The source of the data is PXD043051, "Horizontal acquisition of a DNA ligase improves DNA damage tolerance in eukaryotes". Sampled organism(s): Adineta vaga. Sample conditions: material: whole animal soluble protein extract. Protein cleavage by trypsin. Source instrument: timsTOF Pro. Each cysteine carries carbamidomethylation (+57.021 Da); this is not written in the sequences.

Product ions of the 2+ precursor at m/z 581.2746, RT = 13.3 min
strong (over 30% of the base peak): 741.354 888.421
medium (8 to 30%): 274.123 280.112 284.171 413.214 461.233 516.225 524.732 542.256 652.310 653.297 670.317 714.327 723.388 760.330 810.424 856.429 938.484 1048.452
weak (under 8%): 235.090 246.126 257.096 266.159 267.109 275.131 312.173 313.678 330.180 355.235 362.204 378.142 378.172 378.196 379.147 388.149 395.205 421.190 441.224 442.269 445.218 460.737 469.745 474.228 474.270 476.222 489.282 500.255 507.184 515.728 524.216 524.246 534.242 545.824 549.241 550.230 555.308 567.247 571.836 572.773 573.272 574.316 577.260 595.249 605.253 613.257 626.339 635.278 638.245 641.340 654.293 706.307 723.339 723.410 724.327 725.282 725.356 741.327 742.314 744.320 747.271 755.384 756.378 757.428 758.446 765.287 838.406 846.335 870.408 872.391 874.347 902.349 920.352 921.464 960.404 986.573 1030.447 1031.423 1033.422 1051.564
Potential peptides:
* ICFAQEEHK [0.99]
Mods: only the fixed ones; Theoretical neutral mass: 1160.5284 Da; Precursor mass error: +5.3 ppm; Intensity explained: 52%; Cleavages seen: 7 of 8; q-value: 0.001
Labelled peaks:
- 246.13: a2+
- 266.16: y2-H2O+
- 267.11: internal EH
- 274.12: b2+
- 284.17: y2+
- 379.15: internal CFA
- 395.21: y3-H2O+
- 413.21: y3+
- 421.19: b3+
- 515.73: y8-H2O++
- 524.25: y4-H2O+
- 524.73: y8++
- 542.26: y4+
- 652.31: y5-H2O+
- 670.32: y5+
- 723.34: y6-H2O+
- 724.33: y6-NH3+
- 741.35: y6+
- 870.41: y7-H2O+
- 888.42: y7+
- 1030.45: y8-H2O+
- 1031.42: y8-NH3+
- 1048.45: y8+